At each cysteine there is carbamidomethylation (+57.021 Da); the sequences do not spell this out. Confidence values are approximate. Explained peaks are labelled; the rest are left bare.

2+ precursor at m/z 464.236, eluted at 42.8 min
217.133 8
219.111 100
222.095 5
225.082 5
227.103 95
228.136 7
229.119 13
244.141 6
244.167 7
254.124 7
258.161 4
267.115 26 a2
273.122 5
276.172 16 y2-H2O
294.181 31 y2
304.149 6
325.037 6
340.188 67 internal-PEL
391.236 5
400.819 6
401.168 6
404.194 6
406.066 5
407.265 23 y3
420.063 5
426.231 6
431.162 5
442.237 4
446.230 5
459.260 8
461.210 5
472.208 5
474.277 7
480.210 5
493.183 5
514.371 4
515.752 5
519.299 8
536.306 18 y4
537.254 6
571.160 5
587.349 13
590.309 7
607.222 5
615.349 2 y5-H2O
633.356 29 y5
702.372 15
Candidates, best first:
  YMPELFK | 95%
Elemental formula: C45H66N8O11S
Calculated monoisotopic mass: 926.4572 Da
Share of listed intensity explained: 33%
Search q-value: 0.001
Measured neutral mass: 926.457 Da

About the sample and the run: The sample originates from Arabidopsis thaliana. Conditions of this sample: extract: IgG bead affinity purification, in-gel tryptic digest. Digestion enzyme: trypsin. Data were collected on maXis.